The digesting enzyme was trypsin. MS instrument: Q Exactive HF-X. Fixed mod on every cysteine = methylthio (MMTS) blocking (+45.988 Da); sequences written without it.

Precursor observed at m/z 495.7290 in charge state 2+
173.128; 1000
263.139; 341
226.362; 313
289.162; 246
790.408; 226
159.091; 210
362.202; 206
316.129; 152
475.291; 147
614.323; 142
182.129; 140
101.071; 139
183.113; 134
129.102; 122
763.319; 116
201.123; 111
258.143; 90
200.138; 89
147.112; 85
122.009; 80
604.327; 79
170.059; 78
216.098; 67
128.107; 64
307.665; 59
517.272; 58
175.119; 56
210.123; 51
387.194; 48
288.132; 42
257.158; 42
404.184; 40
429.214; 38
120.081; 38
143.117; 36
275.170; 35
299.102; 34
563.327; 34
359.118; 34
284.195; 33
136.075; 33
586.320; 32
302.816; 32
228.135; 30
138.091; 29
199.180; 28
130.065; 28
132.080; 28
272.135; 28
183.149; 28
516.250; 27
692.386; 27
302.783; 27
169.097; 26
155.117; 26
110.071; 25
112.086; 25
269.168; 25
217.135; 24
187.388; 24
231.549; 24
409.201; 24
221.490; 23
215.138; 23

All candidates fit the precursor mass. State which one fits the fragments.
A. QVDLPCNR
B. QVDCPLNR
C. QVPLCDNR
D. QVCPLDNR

(D)

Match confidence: confident
Peaks accounted for: 101.071 (a1) | 112.086 (Imm-R-17) | 175.119 (y1) | 200.138 (a2) | 210.123 (b2-18) | 228.135 (b2) | 272.135 (y2-17) | 289.162 (y2) | 307.665 (y5^2+) | 359.118 (b3-18) | 404.184 (y3) | 517.272 (y4) | 614.323 (y5) | 763.319 (y6)